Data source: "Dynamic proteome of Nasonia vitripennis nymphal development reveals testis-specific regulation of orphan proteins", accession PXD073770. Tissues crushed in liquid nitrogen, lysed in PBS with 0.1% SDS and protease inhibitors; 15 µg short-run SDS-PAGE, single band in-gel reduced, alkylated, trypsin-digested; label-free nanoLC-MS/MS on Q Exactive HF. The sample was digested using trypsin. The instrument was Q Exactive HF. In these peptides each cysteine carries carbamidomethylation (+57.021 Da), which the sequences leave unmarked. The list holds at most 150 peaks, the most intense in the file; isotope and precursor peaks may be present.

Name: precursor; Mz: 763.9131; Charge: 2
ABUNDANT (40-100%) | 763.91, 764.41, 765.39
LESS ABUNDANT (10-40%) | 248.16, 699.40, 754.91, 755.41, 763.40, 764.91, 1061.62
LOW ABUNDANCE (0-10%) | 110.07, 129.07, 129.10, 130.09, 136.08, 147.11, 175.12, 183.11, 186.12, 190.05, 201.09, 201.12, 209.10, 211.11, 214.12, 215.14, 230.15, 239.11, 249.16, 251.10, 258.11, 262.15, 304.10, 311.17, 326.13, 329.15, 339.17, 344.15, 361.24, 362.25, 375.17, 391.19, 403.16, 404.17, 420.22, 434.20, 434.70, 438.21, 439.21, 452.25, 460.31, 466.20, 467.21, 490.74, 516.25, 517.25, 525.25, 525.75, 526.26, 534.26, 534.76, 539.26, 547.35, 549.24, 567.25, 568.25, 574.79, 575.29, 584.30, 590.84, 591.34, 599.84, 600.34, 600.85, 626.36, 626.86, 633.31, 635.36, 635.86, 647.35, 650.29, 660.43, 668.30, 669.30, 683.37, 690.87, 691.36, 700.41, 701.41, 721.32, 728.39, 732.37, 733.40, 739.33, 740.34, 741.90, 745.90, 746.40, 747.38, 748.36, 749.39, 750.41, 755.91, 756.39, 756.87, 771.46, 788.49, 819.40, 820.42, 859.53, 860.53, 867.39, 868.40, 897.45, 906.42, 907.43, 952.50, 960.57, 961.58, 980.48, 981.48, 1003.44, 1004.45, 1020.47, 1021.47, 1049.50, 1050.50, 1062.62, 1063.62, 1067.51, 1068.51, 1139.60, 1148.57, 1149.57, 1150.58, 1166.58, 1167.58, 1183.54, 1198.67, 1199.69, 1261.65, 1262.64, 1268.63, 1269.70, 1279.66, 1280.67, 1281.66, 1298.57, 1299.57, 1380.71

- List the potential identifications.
  AGEAHTTAQLSVITK (very strong, 99%)

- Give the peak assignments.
  110.07	imm. H
129.07	b2
129.10	y1-H2O
130.09	y1-NH3
147.11	y1
183.11	LS-H2O internal
201.09	EA internal
201.12	LS internal
209.10	AH internal
215.14	IT internal
230.15	y2-H2O
239.11	HT internal
248.16	y2
249.16	y2 iso1
258.11	b3
329.15	b4
361.24	y3
362.25	y3 iso1
434.20	b9++
434.70	b9++ iso1
438.21	a5
439.21	a5 iso1
460.31	y4
466.20	b5
467.21	b5 iso1
490.74	b10++
525.25	b11-H2O++
525.75	b11-H2O++ iso1
526.26	b11-H2O++ iso2
534.26	b11++
534.76	b11++ iso1
539.26	a6
547.35	y5
549.24	b6-H2O
567.25	b6
568.25	b6 iso1
574.79	b12-H2O++
575.29	b12-H2O++ iso1
590.84	y11-H2O++
591.34	y11-H2O++ iso1
599.84	y11++
600.34	y11++ iso1
600.85	y11++ iso2
626.36	y12-H2O++
626.86	y12-H2O++ iso1
635.36	y12++
650.29	b7-H2O
660.43	y6
668.30	b7
669.30	b7 iso1
691.36	y13-NH3++
721.32	b8-H2O
728.39	y14++
739.33	b8
740.34	b8 iso1
754.91	precursor-H2O++
755.41	precursor-H2O++ iso1
755.91	precursor-H2O++ iso2
763.91	precursor++
764.41	precursor++ iso1
764.91	precursor++ iso2
771.46	y7-NH3
788.49	y7
859.53	y8
860.53	y8 iso1
867.39	b9
868.40	b9 iso1
960.57	y9
961.58	y9 iso1
980.48	b10
981.48	b10 iso1
1049.50	b11-H2O
1050.50	b11-H2O iso1
1061.62	y10
1062.62	y10 iso1
1063.62	y10 iso2
1067.51	b11
1068.51	b11 iso1
1148.57	b12-H2O
1149.57	b12-H2O iso1
1150.58	b12-H2O iso2
1166.58	b12
1167.58	b12 iso1
1198.67	y11
1199.69	y11 iso1
1261.65	b13-H2O
1262.64	b13-NH3
1279.66	b13
1280.67	b13 iso1
1380.71	b14

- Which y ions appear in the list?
  y1, y2, y3, y4, y5, y6, y7, y8, y9, y10, y11, y12 and y14.

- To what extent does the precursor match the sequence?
  From the calculated m/z, 763.9123, an error of +1.1 ppm follows.

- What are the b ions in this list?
  b2, b3, b4, b5, b6, b7, b8, b9, b10, b11, b12, b13 and b14.